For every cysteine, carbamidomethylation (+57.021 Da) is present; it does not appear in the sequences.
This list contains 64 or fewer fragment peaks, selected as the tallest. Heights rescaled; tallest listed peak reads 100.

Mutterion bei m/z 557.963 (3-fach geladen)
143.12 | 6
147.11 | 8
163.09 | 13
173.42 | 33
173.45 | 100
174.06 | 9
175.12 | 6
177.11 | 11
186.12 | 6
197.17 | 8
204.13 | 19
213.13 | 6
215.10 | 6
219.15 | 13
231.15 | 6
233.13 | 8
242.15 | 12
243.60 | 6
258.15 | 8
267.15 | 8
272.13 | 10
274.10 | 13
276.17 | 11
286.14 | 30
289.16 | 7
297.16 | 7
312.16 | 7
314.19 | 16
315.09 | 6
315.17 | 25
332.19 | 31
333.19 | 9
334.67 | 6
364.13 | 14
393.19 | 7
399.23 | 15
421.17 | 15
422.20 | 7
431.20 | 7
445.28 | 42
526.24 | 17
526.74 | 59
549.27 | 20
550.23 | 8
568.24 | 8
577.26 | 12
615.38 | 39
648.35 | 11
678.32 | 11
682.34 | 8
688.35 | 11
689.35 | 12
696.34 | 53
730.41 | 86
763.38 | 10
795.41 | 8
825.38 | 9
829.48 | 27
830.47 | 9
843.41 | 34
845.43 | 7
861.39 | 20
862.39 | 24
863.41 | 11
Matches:
1. FKSDAFFVDGLLQGK (confidence 99%)
Modified residues: none
Monoisotopic mass: 1670.8668 Da
Protein: MORN repeat protein (HMPREF0397_0588, D5RBK3)
Residues: 86-100
Protein's organism: Fusobacterium nucleatum
Neutral mass: 1670.867 Da
Peak annotations:
m/z 147.11: y1
m/z 186.12: y2-H2O
m/z 204.13: y2
m/z 272.13: internal VDG
m/z 276.17: b2
m/z 286.14: internal DGL
m/z 315.17: y3-NH3
m/z 332.19: y3
m/z 421.17: internal SDAF
m/z 422.20: b7^2+
m/z 445.28: y4
m/z 549.27: b5
m/z 615.38: y6
m/z 678.32: b6-H2O
m/z 696.34: b6
m/z 730.41: y7
m/z 763.38: b14^2+
m/z 829.48: y8
m/z 843.41: b7

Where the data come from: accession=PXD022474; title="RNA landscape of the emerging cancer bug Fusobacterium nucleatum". The biological material was derived from Fusobacterium nucleatum subsp. nucleatum ATCC 23726. Sample details: strain: ATCC 23726. Enzymatic digestion was performed using trypsin. Tandem mass spectra were obtained on Orbitrap Fusion by means of HCD fragmentation.